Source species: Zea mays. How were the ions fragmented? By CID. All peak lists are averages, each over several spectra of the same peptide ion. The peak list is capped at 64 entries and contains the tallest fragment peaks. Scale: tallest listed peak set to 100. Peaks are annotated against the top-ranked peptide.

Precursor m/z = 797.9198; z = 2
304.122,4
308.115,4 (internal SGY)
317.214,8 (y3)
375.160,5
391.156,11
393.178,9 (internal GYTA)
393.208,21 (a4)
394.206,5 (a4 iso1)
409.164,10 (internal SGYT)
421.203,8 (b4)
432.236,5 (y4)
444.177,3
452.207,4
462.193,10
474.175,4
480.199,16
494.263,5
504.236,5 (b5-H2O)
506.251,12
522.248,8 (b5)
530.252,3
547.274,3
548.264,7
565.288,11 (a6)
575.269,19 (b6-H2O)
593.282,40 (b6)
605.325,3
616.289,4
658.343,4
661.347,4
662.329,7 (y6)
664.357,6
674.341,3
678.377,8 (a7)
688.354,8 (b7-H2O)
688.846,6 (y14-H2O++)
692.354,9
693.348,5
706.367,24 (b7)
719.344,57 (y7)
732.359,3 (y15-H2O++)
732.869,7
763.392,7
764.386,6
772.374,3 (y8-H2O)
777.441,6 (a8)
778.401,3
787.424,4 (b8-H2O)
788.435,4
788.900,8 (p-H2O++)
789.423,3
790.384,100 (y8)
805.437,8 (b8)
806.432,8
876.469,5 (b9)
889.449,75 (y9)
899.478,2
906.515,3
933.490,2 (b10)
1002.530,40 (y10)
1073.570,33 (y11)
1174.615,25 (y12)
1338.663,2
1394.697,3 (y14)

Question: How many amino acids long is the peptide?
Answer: 16 residues.

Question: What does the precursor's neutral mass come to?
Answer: 1593.825 Da [(m/z − 1.00728) × 2].

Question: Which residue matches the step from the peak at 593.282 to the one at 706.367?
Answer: A gap of 113.085 fits leucine or isoleucine (L/I), residue mass 113.084.

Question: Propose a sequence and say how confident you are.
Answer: ISGYTALVAGTEDGIK (firm)

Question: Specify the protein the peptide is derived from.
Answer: Phosphoenolpyruvate carboxykinase (ATP) (Q9SLZ0), residues 500 to 515.